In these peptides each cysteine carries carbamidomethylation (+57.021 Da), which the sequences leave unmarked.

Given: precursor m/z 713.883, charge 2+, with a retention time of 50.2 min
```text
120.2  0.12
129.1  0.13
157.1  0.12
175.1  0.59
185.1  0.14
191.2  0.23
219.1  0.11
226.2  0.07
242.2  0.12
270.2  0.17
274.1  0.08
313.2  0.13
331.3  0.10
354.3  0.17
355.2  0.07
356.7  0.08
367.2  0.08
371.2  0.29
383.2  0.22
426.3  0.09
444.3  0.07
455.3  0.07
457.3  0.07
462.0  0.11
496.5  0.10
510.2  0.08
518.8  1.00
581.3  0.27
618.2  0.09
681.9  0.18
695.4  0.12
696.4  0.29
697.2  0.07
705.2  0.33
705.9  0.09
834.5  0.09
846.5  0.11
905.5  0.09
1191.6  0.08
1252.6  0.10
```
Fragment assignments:
175.1: y1 +R
274.1: y2 +V
371.2: y3 +P
581.3: y5 +PI
426.3: y7^2+ +NR
462.0: y8^2+ +A
518.8: y9^2+ +N
219.1: b2 +AF
846.5: b8
1252.6: b12
157.1: y1-H2O
354.3: y3-NH3
834.5: y7-NH3
905.5: y8-NH3
1191.6: y11-NH3
191.2: a2
705.2: precursor-H2O^2+
120.2: imm. F
Putative peptide: AFGDNANRPIPVR - 99%
Elemental formula: C62H99N21O18
Matched intensity: 61%
Backbone bonds with an ion: 8 of 12

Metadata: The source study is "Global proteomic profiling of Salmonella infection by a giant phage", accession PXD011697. Sample: Salmonella phage SPN3US. Sample details: material: cells; medium: M9CA medium with glucose. The sample was digested using trypsin. The instrument was Orbitrap Fusion Lumos. Fragment masses are of low resolution, good to about 0.5 m/z.